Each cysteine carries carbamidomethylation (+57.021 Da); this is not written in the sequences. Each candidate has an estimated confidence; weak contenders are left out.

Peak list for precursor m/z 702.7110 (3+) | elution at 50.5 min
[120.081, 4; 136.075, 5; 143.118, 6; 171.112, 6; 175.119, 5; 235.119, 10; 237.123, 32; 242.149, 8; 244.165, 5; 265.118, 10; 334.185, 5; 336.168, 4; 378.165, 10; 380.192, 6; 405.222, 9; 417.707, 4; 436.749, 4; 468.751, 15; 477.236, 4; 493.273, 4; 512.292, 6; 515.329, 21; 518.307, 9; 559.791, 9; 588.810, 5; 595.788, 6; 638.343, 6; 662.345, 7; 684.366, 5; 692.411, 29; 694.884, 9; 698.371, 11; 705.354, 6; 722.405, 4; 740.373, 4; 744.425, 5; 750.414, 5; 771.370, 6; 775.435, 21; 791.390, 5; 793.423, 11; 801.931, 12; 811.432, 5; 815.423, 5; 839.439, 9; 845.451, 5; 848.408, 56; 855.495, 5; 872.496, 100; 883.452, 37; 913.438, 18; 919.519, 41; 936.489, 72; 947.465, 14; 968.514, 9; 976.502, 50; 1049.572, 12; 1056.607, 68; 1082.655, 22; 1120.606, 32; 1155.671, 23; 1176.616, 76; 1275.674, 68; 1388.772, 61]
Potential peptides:
1) TYFLQPHVAIPM[Oxidation]GFSILR (prob. 90%)
PTMs: oxidation on M12
Molecular formula: C100H152N24O24S
Precursor error: -1.0 ppm
Share of listed intensity explained: 32%
Bonds covered: 7 of 17
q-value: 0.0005
From protein: FAD-binding domain-containing protein (PPAR00522_LOCUS5801, A0A7S0UUD0)
Neutral mass: 2105.111 Da
Assigned peaks:
[120.081, 4 <F immonium>; 136.075, 5 <Y immonium>; 143.118, 6 <n/a>; 171.112, 6 <n/a>; 175.119, 5 <y1>; 235.119, 10 <n/a>; 237.123, 32 <a2>; 242.149, 8 <n/a>; 244.165, 5 <n/a>; 265.118, 10 <b2>; 334.185, 5 <PHV internal>; 336.168, 4 <n/a>; 378.165, 10 <n/a>; 380.192, 6 <n/a>; 405.222, 9 <PHVA internal>; 417.707, 4 <n/a>; 436.749, 4 <y8-CH4SO^2+>; 468.751, 15 <y8^2+>; 477.236, 4 <n/a>; 493.273, 4 <n/a>; 512.292, 6 <n/a>; 515.329, 21 <n/a>; 518.307, 9 <PHVAI internal>; 559.791, 9 <n/a>; 588.810, 5 <n/a>; 595.788, 6 <n/a>; 638.343, 6 <n/a>; 662.345, 7 <n/a>; 684.366, 5 <n/a>; 692.411, 29 <y6>; 694.884, 9 <n/a>; 698.371, 11 <n/a>; 705.354, 6 <n/a>; 722.405, 4 <n/a>; 740.373, 4 <n/a>; 744.425, 5 <n/a>; 750.414, 5 <n/a>; 771.370, 6 <n/a>; 775.435, 21 <n/a>; 791.390, 5 <n/a>; 793.423, 11 <n/a>; 801.931, 12 <n/a>; 811.432, 5 <n/a>; 815.423, 5 <n/a>; 839.439, 9 <y7>; 845.451, 5 <n/a>; 848.408, 56 <n/a>; 855.495, 5 <n/a>; 872.496, 100 <y8-CH4SO>; 883.452, 37 <n/a>; 913.438, 18 <n/a>; 919.519, 41 <n/a>; 936.489, 72 <y8>; 947.465, 14 <n/a>; 968.514, 9 <b8-H2O>; 976.502, 50 <n/a>; 1049.572, 12 <y9>; 1056.607, 68 <n/a>; 1082.655, 22 <n/a>; 1120.606, 32 <y10>; 1155.671, 23 <n/a>; 1176.616, 76 <n/a>; 1275.674, 68 <n/a>; 1388.772, 61 <n/a>]

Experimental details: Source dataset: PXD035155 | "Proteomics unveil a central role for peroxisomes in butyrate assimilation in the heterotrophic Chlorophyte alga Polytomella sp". Origin (species): Polytomella sp. SAG 198.80. The sample: strain: SAG 198.80; material: cells; medium: HAP medium with acetate (1 gC/L); time: exponential growth phase. Digested with trypsin. Data were collected on Q Exactive HF.